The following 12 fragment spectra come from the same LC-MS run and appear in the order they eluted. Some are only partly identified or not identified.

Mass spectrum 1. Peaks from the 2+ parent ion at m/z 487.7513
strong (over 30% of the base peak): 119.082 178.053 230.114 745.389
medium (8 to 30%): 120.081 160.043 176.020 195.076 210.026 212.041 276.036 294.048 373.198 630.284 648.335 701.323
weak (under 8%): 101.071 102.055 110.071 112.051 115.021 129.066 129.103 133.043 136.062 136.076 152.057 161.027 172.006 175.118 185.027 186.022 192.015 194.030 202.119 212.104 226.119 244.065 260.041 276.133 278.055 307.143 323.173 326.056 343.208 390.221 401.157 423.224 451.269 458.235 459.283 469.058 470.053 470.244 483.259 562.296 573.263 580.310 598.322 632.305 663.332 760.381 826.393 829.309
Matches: none found

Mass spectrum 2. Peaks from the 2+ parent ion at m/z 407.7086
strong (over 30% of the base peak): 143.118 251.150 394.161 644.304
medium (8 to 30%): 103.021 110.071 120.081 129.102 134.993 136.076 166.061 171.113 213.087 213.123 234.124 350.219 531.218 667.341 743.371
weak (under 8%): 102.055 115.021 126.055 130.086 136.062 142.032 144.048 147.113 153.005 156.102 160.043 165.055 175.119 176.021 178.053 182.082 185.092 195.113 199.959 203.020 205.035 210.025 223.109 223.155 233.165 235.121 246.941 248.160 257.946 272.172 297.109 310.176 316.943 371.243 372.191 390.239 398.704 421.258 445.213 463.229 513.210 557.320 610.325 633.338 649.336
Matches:
1) FGTNFTK (70%)
2) something else (30%)
Fragment assignments:
| m/z | ion |
|---|---|
| 120.081 | F immonium |
| 129.102 | y(1)-H2O |
| 130.086 | y(1)-NH3 |
| 147.113 | y(1) |
| 248.160 | y(2) |
| 398.704 | p-H2O++ |
| 610.325 | y(5) |
| 649.336 | y(6)-H2O |
| 667.341 | y(6) |

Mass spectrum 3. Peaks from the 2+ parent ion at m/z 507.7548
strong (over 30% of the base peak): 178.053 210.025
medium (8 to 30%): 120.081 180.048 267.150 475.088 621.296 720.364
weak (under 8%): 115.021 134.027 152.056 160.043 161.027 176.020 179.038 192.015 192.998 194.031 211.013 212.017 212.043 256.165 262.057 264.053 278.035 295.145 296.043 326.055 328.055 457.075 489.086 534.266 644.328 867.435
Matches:
1) FFVSSSQGR (85%)
2) something else (15%)
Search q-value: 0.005
Residues the ladder does not order: S5-R9
Fragment assignments:
| m/z | ion |
|---|---|
| 120.081 | F immonium |
| 267.150 | a(2) |
| 295.145 | b(2) |
| 534.266 | y(5) |
| 621.296 | y(6) |
| 720.364 | y(7) |
| 867.435 | y(8) |

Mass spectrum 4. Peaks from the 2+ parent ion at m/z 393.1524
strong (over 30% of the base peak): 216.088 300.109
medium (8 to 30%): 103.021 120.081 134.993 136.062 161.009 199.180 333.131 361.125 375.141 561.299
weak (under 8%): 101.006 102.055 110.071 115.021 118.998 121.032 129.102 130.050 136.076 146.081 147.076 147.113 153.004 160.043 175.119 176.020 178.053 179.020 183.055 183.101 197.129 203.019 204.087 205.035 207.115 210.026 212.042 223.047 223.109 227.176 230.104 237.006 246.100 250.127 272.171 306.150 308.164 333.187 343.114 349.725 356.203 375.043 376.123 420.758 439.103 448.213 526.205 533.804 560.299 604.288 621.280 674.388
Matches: not identified

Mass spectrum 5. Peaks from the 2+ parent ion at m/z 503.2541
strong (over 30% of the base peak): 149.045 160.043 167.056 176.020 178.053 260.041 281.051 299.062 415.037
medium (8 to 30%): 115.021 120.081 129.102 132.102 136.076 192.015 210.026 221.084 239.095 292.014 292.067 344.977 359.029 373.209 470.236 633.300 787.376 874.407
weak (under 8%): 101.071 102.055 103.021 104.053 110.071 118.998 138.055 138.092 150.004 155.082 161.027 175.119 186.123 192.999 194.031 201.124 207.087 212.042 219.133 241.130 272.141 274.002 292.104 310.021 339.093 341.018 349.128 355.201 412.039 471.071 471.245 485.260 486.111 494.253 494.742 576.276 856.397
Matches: no confident match

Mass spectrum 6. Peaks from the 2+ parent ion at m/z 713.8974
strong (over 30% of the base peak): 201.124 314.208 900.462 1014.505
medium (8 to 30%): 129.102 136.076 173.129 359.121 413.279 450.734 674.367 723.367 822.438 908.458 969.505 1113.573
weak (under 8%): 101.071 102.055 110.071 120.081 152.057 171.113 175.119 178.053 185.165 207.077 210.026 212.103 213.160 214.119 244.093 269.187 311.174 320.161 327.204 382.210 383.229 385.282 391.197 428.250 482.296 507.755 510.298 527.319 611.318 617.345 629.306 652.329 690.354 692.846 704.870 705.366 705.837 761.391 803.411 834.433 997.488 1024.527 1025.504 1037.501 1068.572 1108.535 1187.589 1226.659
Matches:
1) LGSTVFVANLDYK (80%)
2) something else (20%)
Fragment assignments:
| m/z | ion |
|---|---|
| 120.081 | F immonium |
| 129.102 | y(1)-H2O |
| 136.076 | Y immonium |
| 171.113 | b(2) |
| 652.329 | y(5) |
| 704.870 | p-H2O++ |
| 705.366 | p-NH3++ |
| 723.367 | y(6) |
| 822.438 | y(7) |
| 969.505 | y(8) |
| 1068.572 | y(9) |

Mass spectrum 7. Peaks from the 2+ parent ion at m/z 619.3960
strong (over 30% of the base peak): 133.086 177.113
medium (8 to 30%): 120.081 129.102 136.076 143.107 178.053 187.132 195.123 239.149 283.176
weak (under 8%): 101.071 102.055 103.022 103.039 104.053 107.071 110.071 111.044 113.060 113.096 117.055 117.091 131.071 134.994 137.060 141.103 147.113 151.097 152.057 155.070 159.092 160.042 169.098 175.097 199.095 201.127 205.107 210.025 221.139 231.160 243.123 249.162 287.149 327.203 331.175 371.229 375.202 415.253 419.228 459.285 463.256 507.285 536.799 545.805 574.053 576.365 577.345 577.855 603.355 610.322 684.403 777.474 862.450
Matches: unknown

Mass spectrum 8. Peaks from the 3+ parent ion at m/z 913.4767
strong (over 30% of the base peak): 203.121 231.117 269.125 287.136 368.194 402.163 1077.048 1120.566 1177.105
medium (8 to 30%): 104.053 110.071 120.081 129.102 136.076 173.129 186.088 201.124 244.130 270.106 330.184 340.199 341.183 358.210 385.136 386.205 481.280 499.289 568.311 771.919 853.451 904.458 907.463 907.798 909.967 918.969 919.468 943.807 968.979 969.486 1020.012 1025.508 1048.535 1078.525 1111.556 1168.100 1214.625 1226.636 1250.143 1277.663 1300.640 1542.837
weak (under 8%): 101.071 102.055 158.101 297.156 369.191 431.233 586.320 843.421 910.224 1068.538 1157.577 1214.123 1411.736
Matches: no peptide assigned

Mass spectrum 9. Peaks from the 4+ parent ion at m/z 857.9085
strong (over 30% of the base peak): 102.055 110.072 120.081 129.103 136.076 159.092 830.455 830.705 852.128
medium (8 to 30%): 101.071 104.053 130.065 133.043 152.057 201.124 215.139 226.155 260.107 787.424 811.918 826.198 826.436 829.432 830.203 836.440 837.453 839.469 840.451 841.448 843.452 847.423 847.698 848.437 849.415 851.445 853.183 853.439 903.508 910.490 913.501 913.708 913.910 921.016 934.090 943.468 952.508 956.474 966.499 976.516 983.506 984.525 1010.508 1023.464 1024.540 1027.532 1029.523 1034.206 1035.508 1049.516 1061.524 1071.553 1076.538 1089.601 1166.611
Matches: unknown

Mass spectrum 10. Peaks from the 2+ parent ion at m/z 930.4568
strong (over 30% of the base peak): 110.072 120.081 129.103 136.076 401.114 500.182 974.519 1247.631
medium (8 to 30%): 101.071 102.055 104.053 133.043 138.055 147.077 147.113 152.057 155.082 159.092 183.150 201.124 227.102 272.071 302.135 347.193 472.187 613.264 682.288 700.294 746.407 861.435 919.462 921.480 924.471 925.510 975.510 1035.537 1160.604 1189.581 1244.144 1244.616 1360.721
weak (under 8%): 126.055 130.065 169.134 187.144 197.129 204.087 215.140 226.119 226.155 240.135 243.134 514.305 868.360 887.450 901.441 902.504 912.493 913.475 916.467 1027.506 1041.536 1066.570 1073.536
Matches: no peptide assigned

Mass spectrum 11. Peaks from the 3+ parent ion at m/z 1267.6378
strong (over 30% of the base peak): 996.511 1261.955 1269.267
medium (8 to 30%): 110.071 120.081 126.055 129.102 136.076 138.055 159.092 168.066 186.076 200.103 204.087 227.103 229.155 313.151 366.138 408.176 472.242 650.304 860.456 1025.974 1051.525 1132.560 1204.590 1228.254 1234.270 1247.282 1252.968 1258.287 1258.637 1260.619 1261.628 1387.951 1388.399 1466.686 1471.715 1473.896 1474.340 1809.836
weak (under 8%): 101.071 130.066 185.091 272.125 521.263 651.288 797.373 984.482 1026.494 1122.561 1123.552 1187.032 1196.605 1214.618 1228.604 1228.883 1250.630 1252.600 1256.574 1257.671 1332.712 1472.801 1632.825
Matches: no reliable match

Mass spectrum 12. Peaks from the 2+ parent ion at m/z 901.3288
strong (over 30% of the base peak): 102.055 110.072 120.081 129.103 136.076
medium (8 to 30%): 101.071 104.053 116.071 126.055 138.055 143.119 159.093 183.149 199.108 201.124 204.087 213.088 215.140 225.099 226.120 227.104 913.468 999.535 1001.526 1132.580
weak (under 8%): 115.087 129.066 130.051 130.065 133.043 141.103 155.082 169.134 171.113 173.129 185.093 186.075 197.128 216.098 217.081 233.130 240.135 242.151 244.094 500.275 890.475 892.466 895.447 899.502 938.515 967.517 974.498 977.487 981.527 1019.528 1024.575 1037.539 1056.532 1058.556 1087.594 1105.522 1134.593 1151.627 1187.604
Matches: unassigned

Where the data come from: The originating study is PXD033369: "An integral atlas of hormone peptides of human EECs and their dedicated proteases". Origin (species): Homo sapiens. Sample details: genotype: PCSK1 and PCSK2 double knockout. Proteins were cut into peptides with trypsin. The spectra were recorded on Orbitrap Exploris 480.